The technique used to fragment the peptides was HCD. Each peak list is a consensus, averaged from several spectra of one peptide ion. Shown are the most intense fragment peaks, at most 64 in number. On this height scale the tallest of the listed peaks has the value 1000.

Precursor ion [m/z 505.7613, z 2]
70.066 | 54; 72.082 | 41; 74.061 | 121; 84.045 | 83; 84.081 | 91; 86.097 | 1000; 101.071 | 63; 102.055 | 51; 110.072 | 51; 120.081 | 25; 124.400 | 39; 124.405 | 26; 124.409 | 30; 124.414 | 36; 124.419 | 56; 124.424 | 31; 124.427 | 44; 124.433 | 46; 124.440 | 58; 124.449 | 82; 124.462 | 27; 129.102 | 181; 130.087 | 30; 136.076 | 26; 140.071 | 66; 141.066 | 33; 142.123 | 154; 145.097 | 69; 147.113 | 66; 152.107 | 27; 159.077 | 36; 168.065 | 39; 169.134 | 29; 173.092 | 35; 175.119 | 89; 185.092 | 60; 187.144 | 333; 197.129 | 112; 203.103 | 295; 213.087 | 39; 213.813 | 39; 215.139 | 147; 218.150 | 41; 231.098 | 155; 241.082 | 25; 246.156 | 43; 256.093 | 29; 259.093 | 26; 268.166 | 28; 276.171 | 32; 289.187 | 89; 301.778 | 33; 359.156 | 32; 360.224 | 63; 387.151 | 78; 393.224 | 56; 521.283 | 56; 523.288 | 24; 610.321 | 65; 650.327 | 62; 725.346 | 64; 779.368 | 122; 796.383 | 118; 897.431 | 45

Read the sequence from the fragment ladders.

Charge 2+ and m/z 505.7613 put the neutral mass of the precursor at 1009.508 Da.

y series, C-terminal end first, starting from the mass of water plus a proton (19.018):
y1 147.113: +128.095 = K
y2 218.150: +71.037 = A
y3 289.187: +71.037 = A
y4 360.224: +71.037 = A
y5 523.288: +163.064 = Y
y6 610.321: +87.033 = S
y7 725.346: +115.025 = D
y8 796.383: +71.037 = A
y9 897.431: +101.048 = T
Last y ion to whole peptide (MH+): 113.08 = L/I

The matching peptide is ITADSYAAAK; 1009.508 Da is its calculated mass. The steps do not tell L from I, so the letters chosen there are not shown by the ladders.

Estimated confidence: confident
Peak annotations: 147.113 [y(1)] | 218.150 [y(2)] | 289.187 [y(3)] | 360.224 [y(4)] | 523.288 [y(5)] | 610.321 [y(6)] | 725.346 [y(7)] | 796.383 [y(8)] | 897.431 [y(9)] | 215.139 [b(2)] | 129.102 [y(1)-H2O] | 130.087 [y(1)-NH3] | 197.129 [b(2)-H2O] | 268.166 [b(3)-H2O] | 187.144 [a(2)] | 145.097 [TA-CO internal] | 173.092 [TA internal] | 74.061 [immonium T] | 84.081 [immonium K-NH3] | 86.097 [immonium L/I] | 136.076 [immonium Y]